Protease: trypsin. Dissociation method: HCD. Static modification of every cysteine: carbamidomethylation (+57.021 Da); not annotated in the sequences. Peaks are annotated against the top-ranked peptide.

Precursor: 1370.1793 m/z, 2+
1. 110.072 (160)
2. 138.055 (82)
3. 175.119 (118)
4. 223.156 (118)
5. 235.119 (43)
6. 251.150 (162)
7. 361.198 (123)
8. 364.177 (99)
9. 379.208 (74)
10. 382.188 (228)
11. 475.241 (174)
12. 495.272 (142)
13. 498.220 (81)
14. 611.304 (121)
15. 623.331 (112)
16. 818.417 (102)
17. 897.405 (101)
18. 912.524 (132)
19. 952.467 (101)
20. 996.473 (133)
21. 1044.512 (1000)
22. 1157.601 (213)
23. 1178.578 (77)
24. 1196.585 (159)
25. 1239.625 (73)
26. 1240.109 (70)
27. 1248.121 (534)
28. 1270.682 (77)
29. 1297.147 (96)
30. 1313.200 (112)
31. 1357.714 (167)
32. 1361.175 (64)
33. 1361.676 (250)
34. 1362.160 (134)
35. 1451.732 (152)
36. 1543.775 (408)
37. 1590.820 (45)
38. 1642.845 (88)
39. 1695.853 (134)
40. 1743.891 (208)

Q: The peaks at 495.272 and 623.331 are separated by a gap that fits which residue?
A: The interval measures 128.059 and matches glutamine (Q), residue mass 128.059.

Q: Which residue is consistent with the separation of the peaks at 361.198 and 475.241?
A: The separation is 114.043, consistent with asparagine (N) at residue mass 114.043.

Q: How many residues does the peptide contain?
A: 23 residues long.

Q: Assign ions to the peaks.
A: 110.07 [Imm-H], 175.12 [y1], 223.16 [internal HL-CO], 235.12 [internal PH], 251.15 [internal HL], 361.20 [y2], 364.18 [b3-H2O], 379.21 [internal HLQ], 382.19 [b3], 475.24 [y3], 495.27 [b4], 623.33 [b5], 818.42 [y6], 897.41 [b7], 952.47 [b17-H2O²⁺], 996.47 [b8], 1044.51 [y8], 1157.60 [y9], 1178.58 [b10-H2O], 1196.59 [b10], 1248.12 [y21²⁺], 1270.68 [y10], 1357.71 [y11], 1361.18 [prec-H2O²⁺], 1361.68 [prec-NH3²⁺], 1543.78 [y13], 1642.85 [y14], 1695.85 [b15], 1743.89 [y15]

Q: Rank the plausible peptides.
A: FPHLQNCVTVGESLLPETLENWR (secure, 99%)

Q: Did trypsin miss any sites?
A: None present.

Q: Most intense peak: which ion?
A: m/z 1044.512 is labelled y8, which refers to the last 8 residues (PETLENWR), charge 1+.

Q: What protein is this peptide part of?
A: Acyl-coenzyme A synthetase ACSM2A, mitochondrial (ACSM2A, Q08AH3), residues 328 to 350.

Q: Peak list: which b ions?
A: b3, b4, b5, b7, b8, b10 and b15.